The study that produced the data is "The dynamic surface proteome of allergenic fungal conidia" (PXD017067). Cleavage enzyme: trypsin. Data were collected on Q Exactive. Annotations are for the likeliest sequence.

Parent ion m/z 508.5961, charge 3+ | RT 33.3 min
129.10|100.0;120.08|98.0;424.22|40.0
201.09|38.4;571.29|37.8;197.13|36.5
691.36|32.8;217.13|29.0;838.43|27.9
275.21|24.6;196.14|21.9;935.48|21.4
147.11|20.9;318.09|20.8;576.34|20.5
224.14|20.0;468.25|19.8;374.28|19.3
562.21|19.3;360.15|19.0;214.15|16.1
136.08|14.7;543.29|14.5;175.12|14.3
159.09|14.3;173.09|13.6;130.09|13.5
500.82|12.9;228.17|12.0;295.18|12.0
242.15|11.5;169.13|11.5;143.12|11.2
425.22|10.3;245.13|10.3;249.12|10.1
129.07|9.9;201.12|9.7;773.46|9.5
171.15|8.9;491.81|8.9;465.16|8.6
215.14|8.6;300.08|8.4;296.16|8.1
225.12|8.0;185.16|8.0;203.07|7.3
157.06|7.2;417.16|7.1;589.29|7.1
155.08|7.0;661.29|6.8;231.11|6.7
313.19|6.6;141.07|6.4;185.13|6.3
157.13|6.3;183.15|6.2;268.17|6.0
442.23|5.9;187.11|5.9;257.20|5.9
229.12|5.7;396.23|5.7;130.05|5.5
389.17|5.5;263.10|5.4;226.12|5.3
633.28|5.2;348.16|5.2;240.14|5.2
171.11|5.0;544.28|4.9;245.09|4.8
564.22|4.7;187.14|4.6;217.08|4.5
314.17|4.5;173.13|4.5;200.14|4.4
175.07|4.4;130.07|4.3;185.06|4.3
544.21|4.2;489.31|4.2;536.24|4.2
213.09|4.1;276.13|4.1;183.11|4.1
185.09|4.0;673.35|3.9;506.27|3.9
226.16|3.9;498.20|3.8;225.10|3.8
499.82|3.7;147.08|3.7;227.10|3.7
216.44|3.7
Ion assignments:
y1	147.11
y2	275.21
y3	374.28
y5	576.34
y6	691.36
y7	838.43
y8	935.48
y8++	468.25
b2	242.15
b3	313.19
b4	442.23
b5	589.29
y1-H2O	129.10
y1-NH3	130.09
y2-H2O	257.20
y6-H2O	673.35
b2-H2O	224.14
b2-NH3	225.12
b3-H2O	295.18
b3-NH3	296.16
b4-H2O	424.22
b5-H2O	571.29
a2	214.15
int. DSD-H2O	300.08
int. LAE	314.17
int. DSD	318.09
int. AEF	348.16
int. PFD	360.15
int. DSDV	417.16
int. FDSD	465.16
int. PFDSD	562.21
int. PFDSDV	661.29
immonium F	120.08
Top hit: QLAEFPFDSDVKK [0.99]
Chemical formula: C70H106N16O22; Explained intensity: 55%; Backbone bonds with an ion: 10 of 12